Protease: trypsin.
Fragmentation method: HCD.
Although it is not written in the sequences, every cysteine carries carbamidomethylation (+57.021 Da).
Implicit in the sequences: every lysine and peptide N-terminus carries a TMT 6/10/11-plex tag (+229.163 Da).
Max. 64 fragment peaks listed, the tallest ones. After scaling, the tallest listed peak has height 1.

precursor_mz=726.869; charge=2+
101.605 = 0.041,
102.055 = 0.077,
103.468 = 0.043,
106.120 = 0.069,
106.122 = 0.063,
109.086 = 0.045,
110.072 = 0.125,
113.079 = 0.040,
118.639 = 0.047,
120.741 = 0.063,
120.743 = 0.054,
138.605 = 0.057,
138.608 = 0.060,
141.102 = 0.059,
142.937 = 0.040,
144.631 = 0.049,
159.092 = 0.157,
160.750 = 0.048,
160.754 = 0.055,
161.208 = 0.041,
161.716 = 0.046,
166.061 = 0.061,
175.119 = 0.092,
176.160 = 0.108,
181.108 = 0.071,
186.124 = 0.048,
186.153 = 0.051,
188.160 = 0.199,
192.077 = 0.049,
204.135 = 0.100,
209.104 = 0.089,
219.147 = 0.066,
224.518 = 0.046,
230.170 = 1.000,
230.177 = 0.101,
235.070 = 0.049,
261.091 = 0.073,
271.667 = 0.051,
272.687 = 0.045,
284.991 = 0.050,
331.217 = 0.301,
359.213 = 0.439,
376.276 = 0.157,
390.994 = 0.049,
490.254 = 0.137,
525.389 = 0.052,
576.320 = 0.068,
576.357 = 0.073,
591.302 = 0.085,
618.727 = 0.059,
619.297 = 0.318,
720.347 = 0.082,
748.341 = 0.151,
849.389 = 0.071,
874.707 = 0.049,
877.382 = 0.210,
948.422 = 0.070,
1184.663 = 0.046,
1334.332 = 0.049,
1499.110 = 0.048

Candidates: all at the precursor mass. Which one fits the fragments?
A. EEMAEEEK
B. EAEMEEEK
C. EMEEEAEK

C (EMEEEAEK). b and y ions matched in the spectrum: 4 for A, 3 for B and 8 for C.

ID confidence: 99%
Explained peaks: 102.055 -> Imm-E, 230.170 -> cleaved tag, 331.217 -> a1, 359.213 -> b1, 376.276 -> y1, 490.254 -> b2, 576.357 -> y3, 591.302 -> a3, 619.297 -> b3, 720.347 -> a4, 748.341 -> b4, 849.389 -> a5, 877.382 -> b5, 948.422 -> b6